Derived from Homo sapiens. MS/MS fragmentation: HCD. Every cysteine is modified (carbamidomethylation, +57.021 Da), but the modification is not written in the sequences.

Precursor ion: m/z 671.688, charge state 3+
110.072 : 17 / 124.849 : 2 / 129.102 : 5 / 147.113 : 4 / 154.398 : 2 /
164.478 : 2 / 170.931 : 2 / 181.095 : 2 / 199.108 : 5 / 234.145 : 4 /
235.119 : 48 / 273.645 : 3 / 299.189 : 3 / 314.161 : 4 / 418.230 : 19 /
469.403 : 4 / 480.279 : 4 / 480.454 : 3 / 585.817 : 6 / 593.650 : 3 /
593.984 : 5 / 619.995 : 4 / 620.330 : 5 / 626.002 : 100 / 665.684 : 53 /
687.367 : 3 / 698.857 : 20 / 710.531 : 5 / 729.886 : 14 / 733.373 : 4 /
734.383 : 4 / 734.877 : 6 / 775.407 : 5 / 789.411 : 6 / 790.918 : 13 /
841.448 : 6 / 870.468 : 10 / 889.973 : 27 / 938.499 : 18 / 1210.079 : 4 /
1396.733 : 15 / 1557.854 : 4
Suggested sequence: HPPTIAPEGSRPQGGLPSSK, probability 0.99
Formula: C87H141N27O28
Intensity explained: 81%
Backbone bonds with an ion: 11 of 19
From protein: Probable helicase senataxin (SETX, Q7Z333)
Taxon: Homo sapiens
Precursor neutral mass: 2012.042 Da
Interpreted peaks: 110.072 immonium H, 129.102 y1-H2O, 147.113 y1, 181.095 internal-PT-H2O, 199.108 internal-PT, 234.145 y2, 235.119 b2, 314.161 b3-H2O, 418.230 y4, 480.279 internal-PPTIA, 585.817 y12++, 593.650 y18+++, 593.984 y18+++ M+1, 626.002 y19+++, 665.684 prec-H2O+++, 698.857 y14++, 734.383 y15++, 789.411 b16-H2O++, 790.918 y16++, 841.448 y17++, 870.468 y9, 889.973 y18++, 938.499 y19++